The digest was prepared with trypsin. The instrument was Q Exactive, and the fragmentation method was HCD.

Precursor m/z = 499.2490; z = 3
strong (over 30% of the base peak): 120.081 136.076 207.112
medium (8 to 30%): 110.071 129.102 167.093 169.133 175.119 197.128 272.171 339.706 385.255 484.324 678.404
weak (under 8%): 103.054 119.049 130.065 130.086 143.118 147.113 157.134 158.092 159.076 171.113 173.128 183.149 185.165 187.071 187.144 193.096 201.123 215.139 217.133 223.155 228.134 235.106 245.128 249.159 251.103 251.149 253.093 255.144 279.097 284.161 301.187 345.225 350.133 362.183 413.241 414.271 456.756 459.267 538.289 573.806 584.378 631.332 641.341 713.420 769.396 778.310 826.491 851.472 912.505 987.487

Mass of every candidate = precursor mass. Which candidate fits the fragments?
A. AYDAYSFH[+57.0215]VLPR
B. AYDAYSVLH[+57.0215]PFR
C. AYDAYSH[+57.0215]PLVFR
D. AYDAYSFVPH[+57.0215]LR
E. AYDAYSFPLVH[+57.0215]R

A fits best.

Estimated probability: 0.90
Annotated peaks:
* 175.119 = y1
* 272.171 = y2
* 385.255 = y3
* 484.324 = y4
* 678.404 = y5
* 339.706 = y5^2
* 413.241 = y6^2
* 912.505 = y7
* 456.756 = y7^2
* 538.289 = y8^2
* 573.806 = y9^2
* 235.106 = b2
* 350.133 = b3
* 158.092 = y1-17
* 255.144 = y2-17
* 207.112 = a2
* 159.076 = int(DA-28)
* 187.071 = int(DA)
* 251.103 = int(YS)
* 279.097 = int(YD)
* 110.071 = Imm-H
* 120.081 = Imm-F
* 136.076 = Imm-Y